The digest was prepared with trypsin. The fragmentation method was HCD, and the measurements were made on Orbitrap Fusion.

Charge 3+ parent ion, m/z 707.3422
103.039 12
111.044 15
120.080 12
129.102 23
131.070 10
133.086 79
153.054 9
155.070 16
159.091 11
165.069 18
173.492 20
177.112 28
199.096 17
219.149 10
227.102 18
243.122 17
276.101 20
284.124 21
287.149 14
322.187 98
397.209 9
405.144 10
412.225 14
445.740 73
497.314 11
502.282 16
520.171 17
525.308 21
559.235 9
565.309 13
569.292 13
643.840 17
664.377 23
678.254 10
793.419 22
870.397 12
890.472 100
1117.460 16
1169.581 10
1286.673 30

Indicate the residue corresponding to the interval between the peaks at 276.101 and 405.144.
The separation is 129.043, consistent with glutamate (E) at residue mass 129.043.

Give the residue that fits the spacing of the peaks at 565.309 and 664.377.
Spacing 99.068 -> valine (V), residue mass 99.068.

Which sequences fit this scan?
* M(+15.99)QEDWKPADIPEVKDFR, secure

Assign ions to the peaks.
322.19 = y2 | 565.31 = y4 | 664.38 = y5 | 793.42 = y6 | 397.21 = y6(2+) | 890.47 = y7 | 445.74 = y7(2+) | 502.28 = y8(2+) | 1286.67 = y11 | 643.84 = y11(2+) | 276.10 = b2 | 405.14 = b3 | 520.17 = b4 | 1117.46 = b9 | 559.24 = b9(2+) | 227.10 = int. PE | 284.12 = int. PAD | 569.29 = int. PEVKD | 120.08 = imm. F | 159.09 = imm. W

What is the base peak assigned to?
m/z 890.472 represents y7, namely the last 7 residues (PEVKDFR), charge 1+.

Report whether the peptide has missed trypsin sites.
1 found, after K14.

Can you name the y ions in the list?
y2, y4, y5, y6, y7, y8 and y11.